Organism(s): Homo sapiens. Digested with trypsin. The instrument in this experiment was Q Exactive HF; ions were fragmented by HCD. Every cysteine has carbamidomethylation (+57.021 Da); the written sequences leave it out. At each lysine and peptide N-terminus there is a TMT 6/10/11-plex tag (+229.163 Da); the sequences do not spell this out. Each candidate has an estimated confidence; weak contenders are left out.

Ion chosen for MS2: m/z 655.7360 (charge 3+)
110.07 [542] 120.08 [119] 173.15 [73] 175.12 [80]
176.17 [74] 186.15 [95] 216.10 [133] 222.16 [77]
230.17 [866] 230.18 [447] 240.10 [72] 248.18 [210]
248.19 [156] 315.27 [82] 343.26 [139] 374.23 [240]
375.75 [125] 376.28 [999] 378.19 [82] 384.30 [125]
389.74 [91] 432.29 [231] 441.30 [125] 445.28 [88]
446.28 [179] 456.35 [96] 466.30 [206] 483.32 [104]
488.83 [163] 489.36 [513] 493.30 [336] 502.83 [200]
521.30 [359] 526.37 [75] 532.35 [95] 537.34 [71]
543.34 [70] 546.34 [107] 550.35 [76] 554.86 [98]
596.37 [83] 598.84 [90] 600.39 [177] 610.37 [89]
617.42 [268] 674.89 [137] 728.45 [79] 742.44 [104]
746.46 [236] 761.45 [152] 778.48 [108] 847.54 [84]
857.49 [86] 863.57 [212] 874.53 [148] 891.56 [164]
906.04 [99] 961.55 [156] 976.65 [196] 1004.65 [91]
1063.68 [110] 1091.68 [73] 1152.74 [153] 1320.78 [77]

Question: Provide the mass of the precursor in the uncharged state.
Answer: 1964.186 Da, calculated as (m/z − 1.00728) × 3.

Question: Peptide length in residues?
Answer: Residue count: 13.

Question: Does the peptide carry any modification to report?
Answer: None to report.

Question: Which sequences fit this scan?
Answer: PRPPTLLSQEQIK
P(correct): 99%

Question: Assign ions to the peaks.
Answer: 230.17 intact tag | 376.28 y1 | 389.74 b5²⁺ | 446.28 b6²⁺ | 466.30 b2-NH3 | 483.32 b2 | 489.36 y2 | 502.83 b7²⁺ | 537.34 b8-H2O²⁺ | 546.34 b8²⁺ | 600.39 y3-NH3 | 610.37 b9²⁺ | 617.42 y3 | 674.89 b10²⁺ | 728.45 y4-H2O | 746.46 y4 | 761.45 b5-NH3 | 778.48 b5 | 857.49 y5-NH3 | 863.57 a6 | 891.56 b6 | 961.55 y6 | 976.65 a7 | 1004.65 b7 | 1063.68 a8 | 1091.68 b8

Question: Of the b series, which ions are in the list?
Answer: b2, b5, b6, b7, b8, b9 and b10.

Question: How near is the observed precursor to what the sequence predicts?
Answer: The calculated m/z is 655.7348, so the error is +1.9 ppm.

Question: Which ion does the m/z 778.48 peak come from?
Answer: m/z 778.48 is identified as b5, representing the first 5 residues (PRPPT), charge 1+.